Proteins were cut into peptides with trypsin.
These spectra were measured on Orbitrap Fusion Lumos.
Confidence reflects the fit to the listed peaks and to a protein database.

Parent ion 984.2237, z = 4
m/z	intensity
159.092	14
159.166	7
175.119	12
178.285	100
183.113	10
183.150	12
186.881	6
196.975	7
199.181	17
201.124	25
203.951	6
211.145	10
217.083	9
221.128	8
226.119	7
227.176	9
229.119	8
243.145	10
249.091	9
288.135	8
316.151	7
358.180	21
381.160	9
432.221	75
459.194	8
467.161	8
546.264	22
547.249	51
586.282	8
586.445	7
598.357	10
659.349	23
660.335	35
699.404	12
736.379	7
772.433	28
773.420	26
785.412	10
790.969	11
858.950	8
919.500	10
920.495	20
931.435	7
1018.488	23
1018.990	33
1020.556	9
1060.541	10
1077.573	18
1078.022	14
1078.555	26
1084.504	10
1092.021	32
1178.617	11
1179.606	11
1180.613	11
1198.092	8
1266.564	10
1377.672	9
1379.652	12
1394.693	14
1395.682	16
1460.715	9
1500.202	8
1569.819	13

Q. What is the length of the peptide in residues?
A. Its length is 35 residues.

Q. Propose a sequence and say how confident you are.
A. LINKETGEVKDQDVFM(ox)GDFPIM(ox)TDTGTFIINGAER (firm, 99%)

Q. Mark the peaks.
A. [(432.221, "y4"), (1018.990, "b18^2+ isotope"), (1092.021, "b19^2+"), (772.433, "y7"), (659.349, "y6"), (1018.488, "b18^2+"), (546.264, "y5"), (358.180, "int(PIM(ox))"), (1077.573, "y10"), (199.181, "a2"), (1394.693, "y13"), (1569.819, "b14"), (699.404, "b6"), (175.119, "y1"), (1178.617, "y11"), (598.357, "b5"), (785.412, "b14^2+"), (919.500, "y8"), (1060.541, "y10-NH3"), (227.176, "b2"), (1377.672, "y13-NH3"), (1020.556, "y9"), (467.161, "int(FM(ox)GD)"), (858.950, "b15^2+")]

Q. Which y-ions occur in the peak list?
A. y1, y4, y5, y6, y7, y8, y9, y10, y11 and y13.